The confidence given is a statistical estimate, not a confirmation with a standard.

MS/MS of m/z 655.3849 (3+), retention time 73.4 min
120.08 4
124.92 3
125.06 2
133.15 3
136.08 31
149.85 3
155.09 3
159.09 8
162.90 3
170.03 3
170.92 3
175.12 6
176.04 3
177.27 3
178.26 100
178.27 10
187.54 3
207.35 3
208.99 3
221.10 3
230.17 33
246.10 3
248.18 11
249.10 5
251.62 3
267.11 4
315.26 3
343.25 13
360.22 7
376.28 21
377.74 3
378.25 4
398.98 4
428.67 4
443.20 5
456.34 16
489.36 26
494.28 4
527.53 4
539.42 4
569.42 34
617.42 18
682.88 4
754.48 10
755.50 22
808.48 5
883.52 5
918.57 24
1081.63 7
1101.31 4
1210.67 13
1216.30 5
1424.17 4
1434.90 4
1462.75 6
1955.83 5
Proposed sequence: (tmt)-LILWYYEHQLK(tmt)
Estimated probability: 0.99
Mods: a TMT 6/10/11-plex tag on the N-terminus and a TMT 6/10/11-plex tag on K11; Formula: C91[13C]8H148N18[15N]2O21; Share of listed intensity explained: 54%; Species: Cricetulus griseus
Assignments: 136.08 is imm(Y) | 159.09 is imm(W) | 230.17 is intact tag | 249.10 is int(EH-H2O) | 267.11 is int(EH) | 315.26 is a1 | 343.25 is b1 | 376.28 is y1 | 377.74 is y4^2 | 456.34 is b2 | 489.36 is y2 | 569.42 is b3 | 617.42 is y3 | 754.48 is y4 | 755.50 is b4 | 883.52 is y5 | 918.57 is b5 | 1081.63 is b6 | 1210.67 is b7

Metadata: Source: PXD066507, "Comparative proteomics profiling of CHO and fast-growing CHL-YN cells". Organism: Cricetulus griseus. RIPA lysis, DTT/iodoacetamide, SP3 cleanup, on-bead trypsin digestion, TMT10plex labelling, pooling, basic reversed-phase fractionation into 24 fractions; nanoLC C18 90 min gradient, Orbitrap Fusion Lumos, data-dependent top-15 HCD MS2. The sample: tmt channels: CHO-K1-IgG cells, CHL-YN-IgG cells, lung tissue (triplicates); fraction: 23. Proteins were subjected to digestion with trypsin. MS2 spectra: HCD, acquired on Orbitrap Fusion Lumos.